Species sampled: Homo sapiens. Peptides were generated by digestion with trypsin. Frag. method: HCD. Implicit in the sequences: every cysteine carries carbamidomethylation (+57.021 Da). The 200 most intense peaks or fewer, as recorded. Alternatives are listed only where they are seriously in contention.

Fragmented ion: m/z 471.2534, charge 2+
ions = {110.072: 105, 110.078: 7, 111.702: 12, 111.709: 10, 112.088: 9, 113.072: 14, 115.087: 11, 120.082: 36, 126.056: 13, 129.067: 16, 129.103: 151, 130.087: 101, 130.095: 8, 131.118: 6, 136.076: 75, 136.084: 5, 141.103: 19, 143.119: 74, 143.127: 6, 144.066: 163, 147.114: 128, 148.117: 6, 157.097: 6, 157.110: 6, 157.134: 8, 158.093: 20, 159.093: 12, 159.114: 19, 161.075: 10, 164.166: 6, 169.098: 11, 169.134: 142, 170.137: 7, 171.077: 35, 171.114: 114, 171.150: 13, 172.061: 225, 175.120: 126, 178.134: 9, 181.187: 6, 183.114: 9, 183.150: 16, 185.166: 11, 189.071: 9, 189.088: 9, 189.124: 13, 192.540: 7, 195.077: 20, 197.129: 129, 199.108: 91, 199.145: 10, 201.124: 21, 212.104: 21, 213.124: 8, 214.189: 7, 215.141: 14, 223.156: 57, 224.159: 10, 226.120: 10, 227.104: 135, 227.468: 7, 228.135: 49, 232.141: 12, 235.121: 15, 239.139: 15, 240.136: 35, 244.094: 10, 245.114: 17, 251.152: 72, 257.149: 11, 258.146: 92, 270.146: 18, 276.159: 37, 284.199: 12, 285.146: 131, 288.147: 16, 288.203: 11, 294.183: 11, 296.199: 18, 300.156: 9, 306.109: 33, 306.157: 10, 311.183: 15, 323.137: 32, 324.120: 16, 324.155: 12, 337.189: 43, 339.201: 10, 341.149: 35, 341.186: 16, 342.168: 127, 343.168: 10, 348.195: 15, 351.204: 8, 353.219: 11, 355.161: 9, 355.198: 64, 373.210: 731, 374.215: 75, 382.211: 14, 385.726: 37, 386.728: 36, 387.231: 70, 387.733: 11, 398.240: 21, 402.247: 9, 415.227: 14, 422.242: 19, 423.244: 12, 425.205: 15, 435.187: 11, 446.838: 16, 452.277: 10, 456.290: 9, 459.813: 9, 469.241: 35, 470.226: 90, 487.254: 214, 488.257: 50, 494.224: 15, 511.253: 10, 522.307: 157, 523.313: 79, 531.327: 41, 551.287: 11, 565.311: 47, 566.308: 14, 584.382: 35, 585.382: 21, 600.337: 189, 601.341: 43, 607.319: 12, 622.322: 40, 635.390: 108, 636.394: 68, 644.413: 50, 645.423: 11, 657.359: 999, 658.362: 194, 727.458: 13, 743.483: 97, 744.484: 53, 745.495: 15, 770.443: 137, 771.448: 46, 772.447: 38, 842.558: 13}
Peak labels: y1-H2O at 129.103, y1-NH3 at 130.087, internal-LG-CO at 143.119, a1 at 144.066, y1 at 147.114, y1 iso1 at 148.117, internal-LG at 171.114, b1 at 172.061, internal-PE-CO at 199.108, internal-NP at 212.104, internal-PE at 227.104, internal-LN at 228.135, a2 at 257.149, y2-H2O at 258.146, y2 at 276.159, internal-LGL at 284.199, b2 at 285.146, internal-NPE-H2O at 323.137, b3-H2O at 324.155, internal-NPE at 341.149, b3 at 342.168, b3 iso1 at 343.168, y3-H2O at 355.198, y3 at 373.210, y3 iso1 at 374.215, internal-GLNP at 382.211, y7 2+ at 385.726, internal-LGLN at 398.240, y4-H2O at 469.241, y4 at 487.254, y4 iso1 at 488.257, b5-H2O at 551.287, y5 at 600.337, y5 iso1 at 601.341, y6 at 657.359, y6 iso1 at 658.362, y7 at 770.443, y7 iso1 at 771.448, y7 iso2 at 772.447
Possible peptides: {"[Acetyl]-ELGLNPEK": "secure, 99%"}
PTMs: acetylation on the N-terminus
Calculated mass: 940.4866 Da
Precursor error: +6.0 ppm
Protein: Acetyl-CoA acetyltransferase, cytosolic (ACAT2, Q9BWD1)
Residues: 334-341
Protein's organism: Homo sapiens
Observed mass: 940.492 Da
Order not fixed by the main ion series: none